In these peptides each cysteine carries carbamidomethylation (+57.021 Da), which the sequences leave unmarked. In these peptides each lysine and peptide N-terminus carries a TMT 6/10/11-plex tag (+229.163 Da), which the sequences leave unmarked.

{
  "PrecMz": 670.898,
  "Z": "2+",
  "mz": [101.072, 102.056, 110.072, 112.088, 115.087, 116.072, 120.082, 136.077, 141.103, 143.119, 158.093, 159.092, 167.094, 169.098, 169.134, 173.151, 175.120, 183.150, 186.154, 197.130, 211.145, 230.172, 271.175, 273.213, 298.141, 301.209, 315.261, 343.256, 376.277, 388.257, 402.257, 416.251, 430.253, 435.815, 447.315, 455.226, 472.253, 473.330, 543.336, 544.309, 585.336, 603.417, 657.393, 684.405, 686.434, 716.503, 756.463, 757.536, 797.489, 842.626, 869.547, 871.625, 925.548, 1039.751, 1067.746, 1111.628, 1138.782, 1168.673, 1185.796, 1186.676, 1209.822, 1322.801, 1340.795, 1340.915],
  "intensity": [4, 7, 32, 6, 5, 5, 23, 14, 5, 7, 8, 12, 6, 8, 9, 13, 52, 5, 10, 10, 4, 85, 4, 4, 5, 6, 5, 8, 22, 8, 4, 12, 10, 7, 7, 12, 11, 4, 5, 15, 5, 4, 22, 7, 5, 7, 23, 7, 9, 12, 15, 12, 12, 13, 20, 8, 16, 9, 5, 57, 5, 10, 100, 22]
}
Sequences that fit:
- WQLVLPAER (99%)
Mods: only the fixed ones
Theoretical neutral mass: 1339.7815 Da
Share of listed intensity explained: 49%
Backbone bonds with an ion: 6 of 8
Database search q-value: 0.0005
Ion assignments:
immonium Q 101.072
immonium E 102.056
immonium R-NH3 112.088
y1-NH3 158.093
immonium W 159.092
y1 175.120
whole tag 230.172
int(PAE) 298.141
a1 388.257
b1 416.251
y4-NH3 455.226
y4 472.253
b2 544.309
y5 585.336
b3 657.393
y6 684.405
b4 756.463
y7 797.489
b5 869.547
y8 925.548
prec 1340.795

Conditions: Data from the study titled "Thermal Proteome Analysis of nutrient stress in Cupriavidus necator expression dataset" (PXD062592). The biological source of the sample is Cupriavidus necator H16. Sample conditions: strain: H16; material: cells. The digestion used trypsin. The instrument was Q Exactive. Peaks come from MaxQuant's processed lists, in which most multiply charged fragments are given as 1+.